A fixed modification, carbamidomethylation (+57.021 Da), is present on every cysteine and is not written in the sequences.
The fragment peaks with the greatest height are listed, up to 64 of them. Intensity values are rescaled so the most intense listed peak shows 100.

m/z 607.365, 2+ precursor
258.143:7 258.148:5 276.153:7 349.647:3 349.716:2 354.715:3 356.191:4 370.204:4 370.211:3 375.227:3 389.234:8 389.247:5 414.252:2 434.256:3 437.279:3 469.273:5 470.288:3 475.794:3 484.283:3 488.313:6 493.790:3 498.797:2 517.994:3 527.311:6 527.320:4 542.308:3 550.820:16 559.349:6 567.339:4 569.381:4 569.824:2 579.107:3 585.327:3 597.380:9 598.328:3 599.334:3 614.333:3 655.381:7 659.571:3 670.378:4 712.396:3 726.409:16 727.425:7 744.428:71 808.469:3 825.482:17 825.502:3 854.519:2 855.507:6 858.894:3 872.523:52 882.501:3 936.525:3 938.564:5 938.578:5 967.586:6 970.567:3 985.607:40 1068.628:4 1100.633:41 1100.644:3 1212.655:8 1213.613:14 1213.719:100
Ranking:
* IDLKGQAVLEK: 0.99
Matched intensity: 74% | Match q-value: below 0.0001 | Observed mass: 1212.715 Da | Order taken from the database: E10-K11
Fragment annotation:
- 258.143: y2-H2O
- 276.153: y2
- 356.191: int(GQAV)
- 389.234: y3
- 470.288: b4
- 488.313: y4
- 527.320: b5
- 542.308: y5-NH3
- 550.820: y10^2
- 559.349: y5
- 655.381: b6
- 670.378: y6-NH3
- 726.409: b7
- 744.428: y7
- 808.469: b8-NH3
- 825.482: b8
- 854.519: y8-H2O
- 855.507: y8-NH3
- 872.523: y8
- 938.564: b9
- 967.586: y9-H2O
- 985.607: y9
- 1100.633: y10
- 1213.719: precursor

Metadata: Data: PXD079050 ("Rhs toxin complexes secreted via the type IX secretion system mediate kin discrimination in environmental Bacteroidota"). The sample material stems from Chryseobacterium nematophagum. Enzyme: trypsin. Data acquired on timsTOF HT.